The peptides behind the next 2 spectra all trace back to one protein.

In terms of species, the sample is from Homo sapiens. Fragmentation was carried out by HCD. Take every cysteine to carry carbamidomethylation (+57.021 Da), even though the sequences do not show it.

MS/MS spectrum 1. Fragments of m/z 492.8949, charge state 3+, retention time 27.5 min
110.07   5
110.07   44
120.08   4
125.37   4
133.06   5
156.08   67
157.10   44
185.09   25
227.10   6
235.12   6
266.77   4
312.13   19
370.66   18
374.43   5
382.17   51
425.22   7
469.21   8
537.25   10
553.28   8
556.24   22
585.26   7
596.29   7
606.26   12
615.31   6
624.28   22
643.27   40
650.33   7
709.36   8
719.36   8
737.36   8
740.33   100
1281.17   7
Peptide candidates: {"SPQSSHLPSSSPEH": 0.99}
Marked peaks:
110.07,immonium H
156.08,y1
157.10,a2
185.09,b2
227.10,internal-PE
312.13,internal-SSH
370.66,y7^2
382.17,y3
425.22,internal-SSHL
469.21,y4
537.25,internal-PQSSH
556.24,y5
596.29,a6
606.26,b6-18
624.28,b6
643.27,y6
650.33,internal-PQSSHL
719.36,b7-18
737.36,b7
740.33,y7

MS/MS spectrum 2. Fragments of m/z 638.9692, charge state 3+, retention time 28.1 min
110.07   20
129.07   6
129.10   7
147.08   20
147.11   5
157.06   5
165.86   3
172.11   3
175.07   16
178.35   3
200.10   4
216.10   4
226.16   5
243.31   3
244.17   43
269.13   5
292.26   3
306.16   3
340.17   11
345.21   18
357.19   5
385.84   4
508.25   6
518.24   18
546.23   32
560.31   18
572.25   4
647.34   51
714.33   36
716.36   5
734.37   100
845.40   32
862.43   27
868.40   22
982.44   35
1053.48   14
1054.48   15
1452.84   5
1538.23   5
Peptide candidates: {"SSSFHPAPGNAQSSSQTPK": 0.99}
Marked peaks:
110.07,immonium H
129.10,y1-18
147.08,a2
147.11,y1
157.06,b2-18
172.11,internal-AQ-28
175.07,b2
200.10,internal-AQ
216.10,internal-QS
226.16,y2-18
244.17,y2
269.13,internal-PGN
340.17,internal-APGN
345.21,y3
518.24,b11-18^2
546.23,b5
560.31,y5
647.34,y6
714.33,b7
716.36,y7-18
734.37,y7
845.40,y8-17
862.43,y8
868.40,b9
982.44,b10
1053.48,b11

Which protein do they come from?
Interleukin-4 receptor subunit alpha (IL4R, P24394).

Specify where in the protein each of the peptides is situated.
SPQSSHLPSSSPEH (664-677), SSSFHPAPGNAQSSSQTPK (792-810).

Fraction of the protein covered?
33 of 825 residues covered (4%).